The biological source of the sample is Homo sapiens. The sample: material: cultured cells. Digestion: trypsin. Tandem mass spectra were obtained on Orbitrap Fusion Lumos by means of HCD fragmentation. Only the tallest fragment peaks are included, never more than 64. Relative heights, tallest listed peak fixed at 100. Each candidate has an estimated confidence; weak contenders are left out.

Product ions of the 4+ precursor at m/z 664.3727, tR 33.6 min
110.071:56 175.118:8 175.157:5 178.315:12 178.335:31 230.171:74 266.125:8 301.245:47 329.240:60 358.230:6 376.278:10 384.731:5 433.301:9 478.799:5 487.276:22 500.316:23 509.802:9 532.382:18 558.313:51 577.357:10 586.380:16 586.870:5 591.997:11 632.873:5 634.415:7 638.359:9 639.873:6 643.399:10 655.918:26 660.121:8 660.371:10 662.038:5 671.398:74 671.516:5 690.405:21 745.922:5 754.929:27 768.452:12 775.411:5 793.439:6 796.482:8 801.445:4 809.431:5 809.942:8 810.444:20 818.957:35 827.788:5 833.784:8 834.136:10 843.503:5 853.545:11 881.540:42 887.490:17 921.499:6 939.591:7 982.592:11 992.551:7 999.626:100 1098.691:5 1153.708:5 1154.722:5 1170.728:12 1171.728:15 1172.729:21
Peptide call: (tmt)-QEALPLHQETK(tmt)QESGSGK(tmt)
Probability: 99%
Lower-ranked matches: none
Modifications: a TMT 6/10/11-plex tag on the N-terminus, a TMT 6/10/11-plex tag on K11 and a TMT 6/10/11-plex tag on K18
Formula: C106[13C]12H195N28[15N]3O37
Theoretical neutral mass: 2653.4644 Da
Precursor mass error: -1.0 ppm
Bond coverage: 15 of 17
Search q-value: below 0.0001
Source protein: Kinectin (KTN1, Q86UP2)
Species: Homo sapiens
Measured neutral mass: 2653.462 Da
Order not fixed by the main ion series: E13-S14, G15-S16
Assignments: 230.171 = intact tag | 671.398 = b4 | 110.071 = Imm-H | 558.313 = b3 | 881.540 = b6 | 818.957 = y11^2+ | 754.929 = y10^2+ | 487.276 = b2 | 690.405 = y9^2+ | 810.444 = y11-NH3^2+ | 887.490 = y12^2+ | 768.452 = b5 | 591.997 = y12^3+ | 853.545 = a6 | 643.399 = a4 | 577.357 = y4 | 660.371 = p-NH3^4+ isotope | 376.278 = y1 | 433.301 = y2 | 509.802 = b7^2+ | 638.359 = b9^2+ | 660.121 = p-NH3^4+ | 266.125 = internal HQ | 809.942 = y11-H2O^2+ | 992.551 = y14^2+ | 639.873 = y8^2+ | 793.439 = y6 | 921.499 = y7 | 358.230 = b1 | 775.411 = y6-H2O | 745.922 = y10-H2O^2+ | 662.038 = y14^3+